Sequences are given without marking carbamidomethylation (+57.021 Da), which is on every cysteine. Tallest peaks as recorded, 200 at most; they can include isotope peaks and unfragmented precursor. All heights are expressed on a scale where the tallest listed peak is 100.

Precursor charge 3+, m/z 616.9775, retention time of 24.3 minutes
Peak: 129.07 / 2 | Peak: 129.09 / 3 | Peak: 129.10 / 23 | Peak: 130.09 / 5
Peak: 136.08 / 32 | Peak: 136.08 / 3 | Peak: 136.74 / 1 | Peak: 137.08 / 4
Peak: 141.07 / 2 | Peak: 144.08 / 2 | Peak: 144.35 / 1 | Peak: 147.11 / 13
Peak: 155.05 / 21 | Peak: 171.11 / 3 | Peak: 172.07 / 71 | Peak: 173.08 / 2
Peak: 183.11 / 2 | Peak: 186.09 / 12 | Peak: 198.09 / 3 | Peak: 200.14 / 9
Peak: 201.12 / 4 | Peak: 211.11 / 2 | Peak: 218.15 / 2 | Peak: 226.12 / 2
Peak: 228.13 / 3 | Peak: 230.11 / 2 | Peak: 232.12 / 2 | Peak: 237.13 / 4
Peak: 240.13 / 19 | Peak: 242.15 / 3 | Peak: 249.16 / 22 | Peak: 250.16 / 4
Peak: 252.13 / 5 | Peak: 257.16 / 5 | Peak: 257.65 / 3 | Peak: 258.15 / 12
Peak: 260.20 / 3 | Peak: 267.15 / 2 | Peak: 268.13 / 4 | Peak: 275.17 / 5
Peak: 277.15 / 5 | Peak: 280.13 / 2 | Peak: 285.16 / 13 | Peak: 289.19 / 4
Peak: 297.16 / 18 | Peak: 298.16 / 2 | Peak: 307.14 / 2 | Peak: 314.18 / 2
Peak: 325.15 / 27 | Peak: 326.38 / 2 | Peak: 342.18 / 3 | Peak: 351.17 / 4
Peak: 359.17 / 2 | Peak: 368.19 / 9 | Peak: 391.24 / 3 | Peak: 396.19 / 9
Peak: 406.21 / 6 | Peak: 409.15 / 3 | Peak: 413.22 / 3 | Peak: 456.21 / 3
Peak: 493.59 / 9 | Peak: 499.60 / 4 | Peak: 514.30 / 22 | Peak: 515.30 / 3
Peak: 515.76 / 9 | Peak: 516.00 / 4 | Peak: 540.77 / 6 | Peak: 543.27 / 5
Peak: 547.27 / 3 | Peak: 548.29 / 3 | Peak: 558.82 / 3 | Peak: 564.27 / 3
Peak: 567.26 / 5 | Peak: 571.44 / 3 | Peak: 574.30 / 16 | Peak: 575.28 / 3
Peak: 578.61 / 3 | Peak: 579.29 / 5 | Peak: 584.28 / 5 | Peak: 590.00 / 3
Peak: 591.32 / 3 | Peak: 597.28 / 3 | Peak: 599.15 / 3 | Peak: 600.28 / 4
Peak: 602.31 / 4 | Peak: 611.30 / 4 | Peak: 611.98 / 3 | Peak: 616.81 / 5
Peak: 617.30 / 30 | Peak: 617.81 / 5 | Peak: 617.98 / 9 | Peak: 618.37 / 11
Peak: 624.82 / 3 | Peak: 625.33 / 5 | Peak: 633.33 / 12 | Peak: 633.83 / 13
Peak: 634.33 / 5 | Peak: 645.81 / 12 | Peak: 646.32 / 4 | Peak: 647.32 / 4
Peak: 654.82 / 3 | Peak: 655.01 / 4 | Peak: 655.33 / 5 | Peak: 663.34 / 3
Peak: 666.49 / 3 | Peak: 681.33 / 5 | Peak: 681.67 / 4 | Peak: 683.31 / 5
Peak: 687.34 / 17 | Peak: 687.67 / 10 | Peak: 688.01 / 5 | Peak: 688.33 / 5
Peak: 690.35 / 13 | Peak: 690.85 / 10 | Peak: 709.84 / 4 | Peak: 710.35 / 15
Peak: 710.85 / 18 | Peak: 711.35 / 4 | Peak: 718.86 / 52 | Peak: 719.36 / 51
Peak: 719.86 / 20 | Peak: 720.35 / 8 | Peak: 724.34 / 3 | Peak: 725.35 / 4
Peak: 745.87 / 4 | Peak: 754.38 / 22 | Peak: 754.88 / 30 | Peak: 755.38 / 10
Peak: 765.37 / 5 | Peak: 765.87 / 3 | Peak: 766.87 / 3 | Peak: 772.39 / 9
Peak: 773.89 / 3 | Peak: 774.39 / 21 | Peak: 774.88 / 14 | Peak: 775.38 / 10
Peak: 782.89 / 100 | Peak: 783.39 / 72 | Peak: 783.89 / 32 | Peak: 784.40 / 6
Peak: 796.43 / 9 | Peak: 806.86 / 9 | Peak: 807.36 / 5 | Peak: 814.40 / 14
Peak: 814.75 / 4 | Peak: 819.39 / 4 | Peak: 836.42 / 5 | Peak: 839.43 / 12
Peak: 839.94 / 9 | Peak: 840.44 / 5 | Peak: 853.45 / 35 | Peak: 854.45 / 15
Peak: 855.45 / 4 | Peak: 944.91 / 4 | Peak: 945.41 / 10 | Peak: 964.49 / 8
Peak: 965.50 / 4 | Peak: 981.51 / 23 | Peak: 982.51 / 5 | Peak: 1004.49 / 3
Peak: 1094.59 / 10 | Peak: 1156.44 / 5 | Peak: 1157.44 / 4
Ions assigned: 147.11 -> y1, 275.17 -> y2, 406.21 -> y3, 543.27 -> y4, 796.43 -> y6, 853.45 -> y7, 981.51 -> y8, 1094.59 -> y9, 633.33 -> y11++, 690.35 -> y12++, 718.86 -> y13++, 754.38 -> y14++, 782.89 -> y15++, 839.43 -> y16++, 172.07 -> b2, 285.16 -> b3, 342.18 -> b4, 413.22 -> b5, 584.28 -> b7, 129.10 -> y1-H2O, 130.09 -> y1-NH3, 258.15 -> y2-NH3, 836.42 -> y7-NH3, 964.49 -> y8-NH3, 624.82 -> y11-NH3++, 710.35 -> y13-NH3++, 745.87 -> y14-NH3++, 774.39 -> y15-NH3++, 155.05 -> b2-NH3, 267.15 -> b3-H2O, 268.13 -> b3-NH3, 325.15 -> b4-NH3, 396.19 -> b5-NH3, 567.26 -> b7-NH3, 144.08 -> a2, 257.16 -> a3, 611.30 -> precursor-NH3+++, 129.07 -> int. GA, 171.11 -> int. LG, 186.09 -> int. QG, 200.14 -> int. NL-CO, 228.13 -> int. NL, 242.15 -> int. LQ, 173.08 -> b2 M+1, 633.83 -> y11++ M+1, 634.33 -> y11++ M+2, 690.85 -> y12++ M+1, 710.85 -> y13-NH3++ M+1, 711.35 -> y13-NH3++ M+2, 719.36 -> y13++ M+1, 719.86 -> y13++ M+2, 754.88 -> y14++ M+1, 755.38 -> y14++ M+2, 774.88 -> y15-NH3++ M+1, 775.38 -> y15-NH3++ M+2, 783.39 -> y15++ M+1, 783.89 -> y15++ M+2, 839.94 -> y16++ M+1, 840.44 -> y16++ M+2, 854.45 -> y7 M+1, 855.45 -> y7 M+2, 965.50 -> y8-NH3 M+1, 982.51 -> y8 M+1
Putative peptide: GNLGAGNGNLQGPRHMQK - 0.90
Modified residues: none; Elemental formula: C75H125N29O24S; Explained intensity: 63%; Cleavages seen: 14 of 17; Measured neutral mass: 1847.911 Da

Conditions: Organism(s): Homo sapiens. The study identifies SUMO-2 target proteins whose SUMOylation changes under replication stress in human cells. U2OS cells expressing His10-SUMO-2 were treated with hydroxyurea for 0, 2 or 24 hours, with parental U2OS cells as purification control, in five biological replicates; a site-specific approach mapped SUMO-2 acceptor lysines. Sample details: strain: U2OS; treatment: hydroxyurea; time: 24 h; extract: His10-SUMO-2 conjugate purification (denaturing). The protease here was trypsin. Acquired with HCD fragmentation.